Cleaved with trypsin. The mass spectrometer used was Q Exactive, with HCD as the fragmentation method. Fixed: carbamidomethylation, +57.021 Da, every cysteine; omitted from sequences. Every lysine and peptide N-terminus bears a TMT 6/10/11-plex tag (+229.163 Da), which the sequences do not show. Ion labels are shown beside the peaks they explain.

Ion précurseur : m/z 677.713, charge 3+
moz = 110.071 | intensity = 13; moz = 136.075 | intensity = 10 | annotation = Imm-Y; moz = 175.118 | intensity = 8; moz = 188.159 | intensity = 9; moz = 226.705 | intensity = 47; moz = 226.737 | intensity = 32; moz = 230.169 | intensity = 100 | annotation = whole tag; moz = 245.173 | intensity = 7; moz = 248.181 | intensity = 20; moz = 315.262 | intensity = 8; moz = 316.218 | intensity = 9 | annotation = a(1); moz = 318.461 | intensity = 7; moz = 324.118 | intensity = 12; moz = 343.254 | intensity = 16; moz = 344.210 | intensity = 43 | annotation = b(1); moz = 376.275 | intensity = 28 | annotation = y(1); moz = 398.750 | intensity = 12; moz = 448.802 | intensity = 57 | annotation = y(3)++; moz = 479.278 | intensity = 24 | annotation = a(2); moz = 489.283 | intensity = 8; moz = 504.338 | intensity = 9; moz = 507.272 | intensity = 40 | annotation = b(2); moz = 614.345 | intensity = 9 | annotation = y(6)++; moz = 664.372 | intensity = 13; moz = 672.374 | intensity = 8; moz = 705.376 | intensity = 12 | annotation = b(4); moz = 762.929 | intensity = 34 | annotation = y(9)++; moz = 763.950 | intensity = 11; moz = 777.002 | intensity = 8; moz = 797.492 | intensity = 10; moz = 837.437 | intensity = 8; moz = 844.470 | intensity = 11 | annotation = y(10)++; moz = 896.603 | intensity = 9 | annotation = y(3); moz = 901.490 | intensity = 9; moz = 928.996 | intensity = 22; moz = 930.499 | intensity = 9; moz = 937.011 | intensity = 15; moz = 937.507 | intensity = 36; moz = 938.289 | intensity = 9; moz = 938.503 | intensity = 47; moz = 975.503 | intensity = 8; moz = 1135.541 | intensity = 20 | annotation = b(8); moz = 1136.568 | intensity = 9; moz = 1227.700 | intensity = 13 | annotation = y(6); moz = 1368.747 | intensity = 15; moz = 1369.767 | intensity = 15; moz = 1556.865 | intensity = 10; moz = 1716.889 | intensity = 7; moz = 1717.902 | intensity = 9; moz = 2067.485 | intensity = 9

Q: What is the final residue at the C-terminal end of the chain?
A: That is lysine (K).

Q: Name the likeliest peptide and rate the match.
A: NYPTVSEDYKK
Confidence in the match: high, 99%

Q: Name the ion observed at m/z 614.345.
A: The ion y(6)++ gives the peak at m/z 614.345; it corresponds to the last 6 residues (SEDYKK), charge 2+.

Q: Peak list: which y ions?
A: y1, y3, y6, y9 and y10.